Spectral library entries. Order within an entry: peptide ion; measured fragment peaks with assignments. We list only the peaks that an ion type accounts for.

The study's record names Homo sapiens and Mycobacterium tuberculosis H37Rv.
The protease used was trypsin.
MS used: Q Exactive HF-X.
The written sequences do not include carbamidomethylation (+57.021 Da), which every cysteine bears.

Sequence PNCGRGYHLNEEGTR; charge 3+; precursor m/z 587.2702
• (478.234,100) (y8(2+))
• (818.401,82) (y7)
• (705.317,66) (y6)
• (358.151,51) (int. GYH)
• (110.072,50) (imm(H))
• (175.119,24) (y1)
• (136.076,23) (imm(Y))
• (955.459,16) (y8)
• (251.151,12) (int. HL)
• (462.231,10) (y4)
• (333.188,10) (y3)
• (471.235,9) (int. GYHL)
• (591.274,9) (y5)
• (223.156,7) (int. HL-CO)
• (579.762,7) (y10-NH3(2+))
• (157.108,6) (y1-H2O)
• (559.766,5) (y9(2+))
• (742.828,5) (b13(2+))
• (688.290,5) (y6-NH3)
• (469.227,4) (y8-H2O(2+))
• (112.087,4) (imm(R-NH3))
• (158.092,3) (y1-NH3)
• (579.271,3) (y10-H2O(2+))
• (301.129,2) (int. YH)
• (469.720,2) (y8-NH3(2+))
• (581.271,2) (precursor-H2O(3+))
• (102.055,2) (imm(E))
Certainty: confident

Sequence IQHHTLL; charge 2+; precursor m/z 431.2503
• (275.124,100) (int. HH)
• (309.160,78) (b5(2+))
• (110.071,70) (imm(H))
• (617.314,56) (b5)
• (300.155,49) (b5-H2O(2+))
• (599.304,48) (b5-H2O)
• (132.102,42) (y1)
• (483.292,41) (y4)
• (465.281,36) (y4-H2O)
• (620.350,34) (y5)
• (239.113,34) (int. HT)
• (187.144,33) (int. TL-CO)
• (379.208,31) (b3)
• (365.703,29) (b6(2+))
• (602.340,26) (y5-H2O)
• (242.149,26) (b2)
• (730.399,25) (b6)
• (516.267,25) (b4)
• (376.172,24) (int. HHT)
• (245.185,22) (y2)
• (225.123,21) (b2-NH3)
• (215.139,20) (int. TL)
• (403.182,19) (int. QHH)
• (600.292,17) (b5-NH3)
• (356.697,16) (b6-H2O(2+))
• (713.373,16) (b6-NH3)
• (488.271,16) (a4)
• (712.388,16) (b6-H2O)
• (731.385,15) (y6-NH3)
• (358.161,14) (int. HHT-H2O)
• (247.129,14) (int. HH-CO)
• (504.230,12) (int. QHHT)
• (266.124,12) (int. QH)
• (489.254,10) (int. HHTL)
• (589.319,10) (a5)
• (101.071,10) (imm(Q))
• (748.413,10) (y6)
• (197.128,8) (int. TL-H2O)
• (258.637,8) (b4(2+))
• (374.707,7) (y6(2+))
• (361.198,6) (b3-H2O)
• (221.103,6) (int. HT-H2O)
• (214.154,5) (a2)
Certainty: confident

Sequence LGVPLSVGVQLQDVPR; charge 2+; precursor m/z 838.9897
• (143.118,100) (a2)
• (1011.557,72) (y9)
• (1197.658,53) (y11)
• (171.113,35) (b2)
• (175.119,33) (y1)
• (855.467,24) (y7)
• (1110.631,23) (y10)
• (1407.791,22) (y13)
• (272.172,22) (y2)
• (298.175,22) (int. PLS)
• (371.240,18) (y3)
• (280.165,18) (int. PLS-H2O)
• (704.400,17) (y13(2+))
• (158.092,16) (y1-NH3)
• (727.407,12) (y6)
• (954.535,12) (y8)
• (614.325,11) (y5)
• (1310.737,10) (y12)
• (101.071,9) (imm(Q))
Certainty: confident

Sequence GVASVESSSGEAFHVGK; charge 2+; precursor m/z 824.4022
• (1234.569,100) (y12)
• (1105.525,79) (y11)
• (129.102,61) (a2)
• (157.097,60) (b2)
• (1018.494,47) (y10)
• (297.155,46) (b4-H2O)
• (440.261,45) (y4)
• (204.134,38) (y2)
• (931.463,36) (y9)
• (228.134,34) (b3)
• (315.166,32) (b4)
• (844.431,30) (y8)
• (396.223,27) (b5-H2O)
• (1216.560,25) (y12-H2O)
• (240.134,24) (int. VAS-H2O)
• (303.202,24) (y3)
• (1333.633,23) (y13)
• (658.367,20) (y6)
• (237.134,19) (int. HV)
• (187.107,19) (y2-NH3)
• (587.329,17) (y5)
• (1420.670,14) (y14)
• (159.076,14) (int. AS)
• (110.071,12) (imm(H))
• (316.150,12) (int. SVE)
• (386.238,11) (a5)
• (229.118,11) (int. VE)
• (147.112,10) (y1)
• (1345.597,10) (b14)
• (258.144,9) (int. VAS)
• (130.086,9) (y1-NH3)
• (710.835,9) (y14(2+))
• (746.354,8) (y15(2+))
• (1491.716,8) (y15)
• (1444.664,7) (b15)
• (287.171,7) (a4)
• (1087.516,7) (y11-H2O)
• (387.186,7) (int. ASVE)
• (209.139,6) (int. HV-CO)
• (201.123,6) (int. VE-CO)
• (667.322,6) (y13(2+))
• (617.787,6) (y12(2+))
• (414.234,5) (b5)
• (608.784,5) (y12-H2O(2+))
• (422.250,5) (y4-H2O)
• (525.266,5) (b6-H2O)
• (131.081,5) (int. AS-CO)
• (186.123,4) (y2-H2O)
• (787.406,4) (y7)
• (1416.666,4) (a15)
• (1315.622,4) (y13-H2O)
• (285.134,4) (int. FH)
Certainty: confident

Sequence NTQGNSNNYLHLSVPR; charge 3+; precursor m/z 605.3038
• (708.415,100) (y6)
• (110.071,79) (imm(H))
• (571.355,79) (y5)
• (458.272,75) (y4)
• (272.171,64) (y2)
• (821.498,49) (y7)
• (188.103,48) (a2)
• (169.133,48) (int. VP-CO)
• (101.071,45) (imm(Q))
• (216.098,44) (b2)
• (136.075,43) (imm(Y))
• (735.876,38) (y13(2+))
• (175.119,37) (y1)
• (354.710,29) (y6(2+))
• (791.394,24) (y14-NH3(2+))
• (727.363,21) (y13-NH3(2+))
• (984.559,21) (y8)
• (197.128,18) (int. VP)
• (650.343,17) (y11(2+))
• (198.087,16) (b2-H2O)
• (371.240,15) (y3)
• (1098.605,15) (y9)
• (255.145,15) (y2-NH3)
• (790.898,14) (y14-H2O(2+))
• (230.113,13) (int. TQ)
• (549.807,11) (y9(2+))
• (707.366,10) (y12(2+))
• (251.150,10) (int. LH)
• (201.123,10) (int. LS)
• (411.252,9) (y7(2+))
• (172.071,8) (int. GN)
• (492.784,8) (y8(2+))
• (1212.651,8) (y10)
• (326.145,8) (b3-H2O)
• (199.071,8) (b2-NH3)
• (212.102,8) (int. TQ-H2O)
• (173.128,8) (int. LS-CO)
• (112.087,8) (imm(R-NH3))
• (641.831,7) (y11-NH3(2+))
• (186.087,7) (int. QG)
• (202.082,7) (int. NS)
• (698.856,6) (y12-NH3(2+))
Certainty: confident

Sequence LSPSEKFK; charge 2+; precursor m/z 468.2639
• (638.352,100) (y5)
• (129.103,88) (y1-H2O)
• (147.113,39) (y1)
• (130.087,28) (y1-NH3)
• (294.182,14) (y2)
• (492.246,13) (int. SEKF)
• (422.276,12) (y3)
• (459.259,10) (precursor-H2O(2+))
• (345.177,9) (int. SEK)
• (120.081,8) (imm(F))
• (551.320,8) (y4)
• (620.341,7) (y5-H2O)
• (298.176,7) (b3)
• (280.166,4) (b3-H2O)
• (404.267,3) (y3-H2O)
• (276.171,3) (y2-H2O)
• (385.209,3) (b4)
• (405.214,3) (int. EKF)
• (533.310,3) (y4-H2O)
• (102.056,3) (imm(E))
• (771.404,2) (b7-H2O)
• (173.129,2) (a2)
• (789.414,2) (b7)
• (101.108,2) (imm(K))
• (514.253,2) (b5)
• (642.346,2) (b6)
• (496.242,2) (b5-H2O)
Certainty: confident